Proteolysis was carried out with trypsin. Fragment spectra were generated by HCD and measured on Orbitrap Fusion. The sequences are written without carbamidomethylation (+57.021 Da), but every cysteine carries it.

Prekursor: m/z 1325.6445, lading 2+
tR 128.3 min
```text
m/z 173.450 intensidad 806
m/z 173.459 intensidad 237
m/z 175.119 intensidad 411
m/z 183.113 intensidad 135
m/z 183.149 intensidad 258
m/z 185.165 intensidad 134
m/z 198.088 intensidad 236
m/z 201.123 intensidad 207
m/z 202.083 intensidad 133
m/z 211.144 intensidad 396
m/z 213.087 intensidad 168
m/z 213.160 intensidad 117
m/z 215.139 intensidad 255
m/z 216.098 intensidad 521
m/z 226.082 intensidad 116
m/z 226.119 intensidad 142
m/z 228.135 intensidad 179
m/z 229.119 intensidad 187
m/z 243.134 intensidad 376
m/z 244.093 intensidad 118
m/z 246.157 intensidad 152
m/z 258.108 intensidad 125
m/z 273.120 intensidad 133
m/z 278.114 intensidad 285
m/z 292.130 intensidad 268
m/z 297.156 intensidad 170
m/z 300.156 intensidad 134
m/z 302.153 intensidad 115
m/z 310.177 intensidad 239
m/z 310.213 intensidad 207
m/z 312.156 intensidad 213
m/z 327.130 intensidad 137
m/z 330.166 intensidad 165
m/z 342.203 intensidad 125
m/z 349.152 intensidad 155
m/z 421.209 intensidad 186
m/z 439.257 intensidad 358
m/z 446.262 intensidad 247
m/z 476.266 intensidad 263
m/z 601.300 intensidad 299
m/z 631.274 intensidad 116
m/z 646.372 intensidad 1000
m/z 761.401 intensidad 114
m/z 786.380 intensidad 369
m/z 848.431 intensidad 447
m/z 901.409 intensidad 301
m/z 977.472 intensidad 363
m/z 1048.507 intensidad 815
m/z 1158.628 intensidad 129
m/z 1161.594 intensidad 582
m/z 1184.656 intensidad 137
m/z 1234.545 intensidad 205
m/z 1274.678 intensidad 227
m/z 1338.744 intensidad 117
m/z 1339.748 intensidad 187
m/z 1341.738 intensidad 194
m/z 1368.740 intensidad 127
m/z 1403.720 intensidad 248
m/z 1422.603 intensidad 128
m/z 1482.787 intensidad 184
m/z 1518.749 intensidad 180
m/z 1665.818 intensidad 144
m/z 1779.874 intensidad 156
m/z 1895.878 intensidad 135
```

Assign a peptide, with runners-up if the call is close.
1. IESQEGLNNFDEILEASDGIMVAR, probability 95%
2. IESQEGLNNFDEILAESDGIMVAR, probability 5%
The order of two neighbouring residues is in doubt.

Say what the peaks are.
175.12: y1+, 215.14: a2+, 243.13: b2+, 246.16: y2+, 300.16: EGL internal, 302.15: GIM internal, 312.16: b3-H2O+, 330.17: b3+, 476.27: y4+, 646.37: y6+, 761.40: y7+, 848.43: y8+, 1048.51: y10+, 1161.59: y11+, 1274.68: y12+, 1403.72: y13+, 1518.75: y14+, 1665.82: y15+, 1779.87: y16+